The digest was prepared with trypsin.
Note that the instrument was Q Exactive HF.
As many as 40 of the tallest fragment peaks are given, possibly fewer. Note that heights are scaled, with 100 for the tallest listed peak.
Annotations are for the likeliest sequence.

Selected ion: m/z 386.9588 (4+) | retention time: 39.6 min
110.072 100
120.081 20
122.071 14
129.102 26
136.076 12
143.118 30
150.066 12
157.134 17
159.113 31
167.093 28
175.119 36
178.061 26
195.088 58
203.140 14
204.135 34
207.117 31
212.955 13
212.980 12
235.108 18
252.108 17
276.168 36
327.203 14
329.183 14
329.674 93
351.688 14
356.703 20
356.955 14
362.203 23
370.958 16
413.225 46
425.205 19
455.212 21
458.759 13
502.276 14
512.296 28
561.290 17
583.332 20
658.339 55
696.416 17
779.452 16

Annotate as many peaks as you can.
175.119 -> y1 +R, 276.168 -> y2 +T, 413.225 -> y3 +H, 207.117 -> y3++, 512.296 -> y4 +V, 583.332 -> y5 +A, 696.416 -> y6 +L, 195.088 -> b2 +GH, 252.108 -> b3 +G, 351.688 -> b7++, 425.205 -> b8++ +M(+15.99), 779.452 -> y7-CH4SO, 167.093 -> a2, 370.958 -> parent-CH4SO++++, 110.072 -> imm H

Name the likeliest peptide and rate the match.
GHGLISHM(+15.99)LAVHTR (very high, 99%)

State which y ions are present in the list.
y1, y2, y3, y4, y5 and y6.

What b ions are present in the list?
b2, b3, b7 and b8.

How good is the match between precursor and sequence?
Calculation gives m/z 386.9583, hence an error of +1.2 ppm.

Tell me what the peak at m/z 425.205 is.
Peak at m/z 425.205, assigned b8++: the first 8 residues (GHGLISHM), charge 2+.